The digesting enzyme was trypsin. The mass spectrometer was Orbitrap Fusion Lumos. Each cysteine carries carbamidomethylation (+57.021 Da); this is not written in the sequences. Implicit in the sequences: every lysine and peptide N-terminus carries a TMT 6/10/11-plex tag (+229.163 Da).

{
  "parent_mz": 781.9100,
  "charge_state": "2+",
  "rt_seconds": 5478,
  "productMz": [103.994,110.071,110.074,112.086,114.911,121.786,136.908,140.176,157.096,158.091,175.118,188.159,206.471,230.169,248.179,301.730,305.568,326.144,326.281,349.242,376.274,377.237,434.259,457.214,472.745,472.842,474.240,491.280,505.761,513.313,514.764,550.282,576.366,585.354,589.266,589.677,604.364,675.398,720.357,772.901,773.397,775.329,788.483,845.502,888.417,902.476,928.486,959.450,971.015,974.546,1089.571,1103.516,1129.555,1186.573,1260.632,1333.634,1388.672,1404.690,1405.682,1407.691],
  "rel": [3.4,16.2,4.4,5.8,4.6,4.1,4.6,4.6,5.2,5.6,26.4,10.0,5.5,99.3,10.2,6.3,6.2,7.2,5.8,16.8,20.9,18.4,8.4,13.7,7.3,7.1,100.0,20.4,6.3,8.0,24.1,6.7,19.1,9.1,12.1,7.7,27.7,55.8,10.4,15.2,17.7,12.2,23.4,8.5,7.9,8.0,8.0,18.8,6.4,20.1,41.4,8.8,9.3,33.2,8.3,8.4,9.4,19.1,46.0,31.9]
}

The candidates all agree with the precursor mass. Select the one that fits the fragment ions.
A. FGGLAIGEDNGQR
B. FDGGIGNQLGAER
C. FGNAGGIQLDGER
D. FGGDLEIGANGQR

A
b and y ions with a match: 18 for A, 3 for B, 6 for C and 9 for D.

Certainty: 0.99
Assigned peaks: 112.09 -> imm. R-NH3 | 158.09 -> y1-NH3+ | 175.12 -> y1+ | 230.17 -> whole tag | 349.24 -> a1+ | 377.24 -> b1+ | 434.26 -> b2+ | 457.21 -> y4-NH3+ | 474.24 -> y4+ | 491.28 -> b3+ | 576.37 -> a4+ | 589.27 -> y5+ | 604.36 -> b4+ | 675.40 -> b5+ | 772.90 -> precursor-H2O++ | 773.40 -> precursor-NH3++ | 775.33 -> y7+ | 788.48 -> b6+ | 845.50 -> b7+ | 888.42 -> y8+ | 959.45 -> y9+ | 974.55 -> b8+ | 1089.57 -> b9+ | 1129.56 -> y11+ | 1186.57 -> y12+ | 1260.63 -> b11+